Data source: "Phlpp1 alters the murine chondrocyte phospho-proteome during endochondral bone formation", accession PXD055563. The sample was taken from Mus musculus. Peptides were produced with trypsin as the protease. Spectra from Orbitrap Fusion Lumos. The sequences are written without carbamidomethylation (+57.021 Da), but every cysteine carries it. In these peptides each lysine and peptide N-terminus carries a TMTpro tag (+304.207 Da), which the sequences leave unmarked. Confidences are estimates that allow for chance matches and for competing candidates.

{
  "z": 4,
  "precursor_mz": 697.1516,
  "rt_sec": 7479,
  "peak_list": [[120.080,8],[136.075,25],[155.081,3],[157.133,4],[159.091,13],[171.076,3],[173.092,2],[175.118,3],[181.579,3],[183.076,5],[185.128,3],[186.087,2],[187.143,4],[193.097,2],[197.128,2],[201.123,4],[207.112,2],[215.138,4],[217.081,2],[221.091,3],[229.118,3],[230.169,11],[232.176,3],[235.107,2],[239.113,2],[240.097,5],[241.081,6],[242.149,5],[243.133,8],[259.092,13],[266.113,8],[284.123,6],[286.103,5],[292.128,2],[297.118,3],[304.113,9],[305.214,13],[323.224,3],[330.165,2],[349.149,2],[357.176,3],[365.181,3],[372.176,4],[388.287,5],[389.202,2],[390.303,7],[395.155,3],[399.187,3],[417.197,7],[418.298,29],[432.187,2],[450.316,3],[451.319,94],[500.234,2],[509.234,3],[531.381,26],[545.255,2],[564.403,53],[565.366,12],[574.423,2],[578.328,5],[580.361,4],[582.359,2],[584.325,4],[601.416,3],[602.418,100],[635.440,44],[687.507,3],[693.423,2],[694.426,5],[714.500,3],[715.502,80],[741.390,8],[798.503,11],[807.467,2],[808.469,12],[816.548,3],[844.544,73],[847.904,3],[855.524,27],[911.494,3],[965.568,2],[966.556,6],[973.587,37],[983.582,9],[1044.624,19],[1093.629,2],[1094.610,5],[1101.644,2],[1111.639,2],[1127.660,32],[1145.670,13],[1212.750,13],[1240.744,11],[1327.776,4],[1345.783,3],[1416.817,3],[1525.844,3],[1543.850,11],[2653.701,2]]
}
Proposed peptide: LLALEEATLSTDLQQGYALK
Confidence in the match: very strong, 99%
Other contenders: none
Mods: only the fixed ones
Formula: C113[13C]14H211N25[15N]4O39
Calculated monoisotopic mass: 2784.5770 Da
Precursor error: +0.1 ppm
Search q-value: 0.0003
Taxon: Mus musculus
Residues whose order the peaks leave open: L9-S10, T11-L13
Peak labels:
m/z 136.08: immonium Y
m/z 155.08: internal AT-H2O
m/z 157.13: internal LA-CO
m/z 173.09: internal AT
m/z 185.13: internal LA
m/z 186.09: internal QG
m/z 187.14: internal TL-CO
m/z 193.10: internal GY-CO
m/z 197.13: internal TL-H2O
m/z 201.12: internal LS
m/z 207.11: internal YA-CO
m/z 215.14: internal TL
m/z 217.08: internal TD
m/z 221.09: internal GY
m/z 229.12: internal DL
m/z 235.11: internal YA
m/z 241.08: internal EE-H2O
m/z 242.15: internal LQ
m/z 243.13: internal LE
m/z 259.09: internal EE
m/z 286.10: internal STD-H2O
m/z 292.13: internal GYA
m/z 304.11: internal STD
m/z 305.21: whole tag
m/z 330.17: internal TDL
m/z 349.15: internal QGY
m/z 357.18: internal DLQ
m/z 372.18: internal LEE
m/z 390.30: a1
m/z 417.20: internal LSTD
m/z 418.30: b1
m/z 451.32: y1
m/z 531.38: b2
m/z 564.40: y2
m/z 574.42: a3
m/z 602.42: b3
m/z 635.44: y3
m/z 687.51: a4
m/z 715.50: b4
m/z 798.50: y4
m/z 816.55: a5
m/z 844.54: b5
m/z 855.52: y5
m/z 966.56: y6-NH3
m/z 973.59: b6
m/z 983.58: y6
m/z 1044.62: b7
m/z 1094.61: y7-NH3
m/z 1111.64: y7
m/z 1127.66: b8-H2O
m/z 1145.67: b8
m/z 1240.74: b9-H2O
m/z 1327.78: b10-H2O
m/z 1345.78: b10
m/z 1543.85: b12-H2O